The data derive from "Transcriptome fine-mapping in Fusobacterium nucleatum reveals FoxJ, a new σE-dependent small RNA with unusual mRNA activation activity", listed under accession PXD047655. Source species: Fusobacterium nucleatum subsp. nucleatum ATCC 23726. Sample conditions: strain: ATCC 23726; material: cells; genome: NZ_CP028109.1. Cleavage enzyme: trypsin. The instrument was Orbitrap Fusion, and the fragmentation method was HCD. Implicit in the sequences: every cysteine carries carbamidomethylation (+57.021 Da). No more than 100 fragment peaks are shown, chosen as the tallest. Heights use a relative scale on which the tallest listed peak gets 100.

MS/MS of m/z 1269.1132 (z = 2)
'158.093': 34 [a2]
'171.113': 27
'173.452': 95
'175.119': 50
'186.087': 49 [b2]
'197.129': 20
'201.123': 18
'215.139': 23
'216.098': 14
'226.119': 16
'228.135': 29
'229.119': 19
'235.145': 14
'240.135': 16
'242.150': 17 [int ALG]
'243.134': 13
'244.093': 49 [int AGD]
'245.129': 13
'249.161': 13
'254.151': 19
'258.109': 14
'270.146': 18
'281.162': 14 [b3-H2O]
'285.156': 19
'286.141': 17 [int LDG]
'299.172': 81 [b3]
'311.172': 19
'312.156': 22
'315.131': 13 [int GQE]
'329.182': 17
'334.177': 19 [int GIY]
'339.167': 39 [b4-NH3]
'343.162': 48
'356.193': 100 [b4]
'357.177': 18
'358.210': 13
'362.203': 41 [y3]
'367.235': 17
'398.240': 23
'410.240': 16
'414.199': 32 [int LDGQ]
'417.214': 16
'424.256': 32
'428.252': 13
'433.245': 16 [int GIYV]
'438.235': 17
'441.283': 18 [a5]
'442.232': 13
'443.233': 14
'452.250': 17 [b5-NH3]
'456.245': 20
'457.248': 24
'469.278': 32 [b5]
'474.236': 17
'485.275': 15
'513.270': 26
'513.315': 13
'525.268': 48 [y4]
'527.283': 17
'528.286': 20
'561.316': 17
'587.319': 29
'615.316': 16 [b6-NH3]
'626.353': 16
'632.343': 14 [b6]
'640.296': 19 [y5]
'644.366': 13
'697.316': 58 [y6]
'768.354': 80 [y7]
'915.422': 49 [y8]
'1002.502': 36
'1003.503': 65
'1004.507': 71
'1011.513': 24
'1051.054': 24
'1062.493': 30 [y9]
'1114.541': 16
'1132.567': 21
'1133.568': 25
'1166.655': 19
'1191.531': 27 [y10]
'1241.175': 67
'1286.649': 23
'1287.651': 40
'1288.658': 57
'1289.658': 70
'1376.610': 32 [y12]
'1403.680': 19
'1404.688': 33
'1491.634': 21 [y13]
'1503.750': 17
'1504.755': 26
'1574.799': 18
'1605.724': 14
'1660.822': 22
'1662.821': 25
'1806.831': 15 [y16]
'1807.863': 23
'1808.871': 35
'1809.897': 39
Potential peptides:
1. NALGIYVTTLDGQEFFAGDYNTK (prob. 0.99)
Modifications: none
Molecular formula: C115H169N27O38
Mass error: -0.1 ppm
Backbone bonds with an ion: 16 of 22
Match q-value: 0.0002
Protein match: Glutaminase (glsA, Q8RDV3)
Taxon: Fusobacterium nucleatum
Observed mass: 2536.212 Da
Order not fixed by the main ion series: N1-A2, T8-L10, G12-Q13, N21-K23